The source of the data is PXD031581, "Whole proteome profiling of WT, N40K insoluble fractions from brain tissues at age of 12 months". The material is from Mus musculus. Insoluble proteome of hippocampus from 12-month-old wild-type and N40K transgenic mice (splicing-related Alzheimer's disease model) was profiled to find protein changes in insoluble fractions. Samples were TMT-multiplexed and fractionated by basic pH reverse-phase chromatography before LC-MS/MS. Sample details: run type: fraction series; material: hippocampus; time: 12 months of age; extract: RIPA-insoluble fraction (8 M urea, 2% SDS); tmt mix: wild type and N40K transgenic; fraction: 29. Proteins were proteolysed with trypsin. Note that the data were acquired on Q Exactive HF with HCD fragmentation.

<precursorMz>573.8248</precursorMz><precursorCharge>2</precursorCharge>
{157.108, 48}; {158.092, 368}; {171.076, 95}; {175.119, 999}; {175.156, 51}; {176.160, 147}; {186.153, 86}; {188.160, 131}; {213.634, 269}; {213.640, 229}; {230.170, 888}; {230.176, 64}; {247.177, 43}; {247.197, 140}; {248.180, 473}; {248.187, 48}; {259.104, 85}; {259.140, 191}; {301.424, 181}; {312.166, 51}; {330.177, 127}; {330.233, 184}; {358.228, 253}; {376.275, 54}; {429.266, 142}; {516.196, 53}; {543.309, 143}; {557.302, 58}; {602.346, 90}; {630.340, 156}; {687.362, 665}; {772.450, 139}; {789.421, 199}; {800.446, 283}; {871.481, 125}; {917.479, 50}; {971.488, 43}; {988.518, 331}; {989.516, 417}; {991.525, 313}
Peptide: [TMT6plex]-QANSGLATR
Confidence in the match: confident
Modified residues: a TMT 6/10/11-plex tag on the N-terminus
Mass error: -0.5 ppm
Explained intensity: 60%
Cleavages seen: 8 of 8
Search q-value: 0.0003
From protein: Nuclear receptor coactivator 1 (Ncoa1, P70365)
Order not shown by the fragments: none
Interpreted peaks:
157.108,y1-H2O
158.092,y1-NH3
175.119,y1
230.170,whole tag
259.104,int(NSG)
259.140,y2-NH3
330.177,y3-NH3
330.233,a1
358.228,b1
429.266,b2
543.309,b3
602.346,a4
630.340,b4
687.362,b5
772.450,a6
789.421,y8
800.446,b6
871.481,b7